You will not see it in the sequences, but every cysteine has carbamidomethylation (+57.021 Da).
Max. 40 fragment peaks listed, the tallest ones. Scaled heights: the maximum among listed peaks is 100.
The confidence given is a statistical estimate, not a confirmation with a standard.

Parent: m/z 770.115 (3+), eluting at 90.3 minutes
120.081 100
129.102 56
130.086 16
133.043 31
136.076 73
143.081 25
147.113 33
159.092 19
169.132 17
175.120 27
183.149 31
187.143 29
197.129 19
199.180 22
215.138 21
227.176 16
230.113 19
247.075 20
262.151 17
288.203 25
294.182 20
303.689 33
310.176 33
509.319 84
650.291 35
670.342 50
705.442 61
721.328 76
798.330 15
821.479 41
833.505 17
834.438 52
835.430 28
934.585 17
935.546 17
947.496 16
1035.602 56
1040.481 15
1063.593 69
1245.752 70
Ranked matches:
  RPAAIPVQTQ(deam)PLTLGILLDYK, 30%
  RPAAIPVQ(deam)TQPLTLGILLDYK, 5%
The fragments leave the site open.
Neutral mass: 2307.323 Da
Peak annotations (first sequence):
y1	147.113
y2	310.176
y7	821.479
y9	1035.602
y11	1245.752
b5	509.319
b6^2+	303.689
b7	705.442
b8	833.505
b10	1063.593
y1-H2O	129.102
y1-NH3	130.086
internal-AA	143.081
internal-PV-CO	169.132
internal-LT-CO	187.143
internal-PV	197.129
internal-IL-CO	199.180
internal-LT	215.138
internal-IL	227.176
internal-QT	230.113
Y immonium	136.076

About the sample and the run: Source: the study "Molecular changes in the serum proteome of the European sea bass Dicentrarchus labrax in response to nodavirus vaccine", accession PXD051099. Sample from Dicentrarchus labrax. Conditions of this sample: material: blood serum. Digestion protease: trypsin. Acquired on Orbitrap Exploris 480.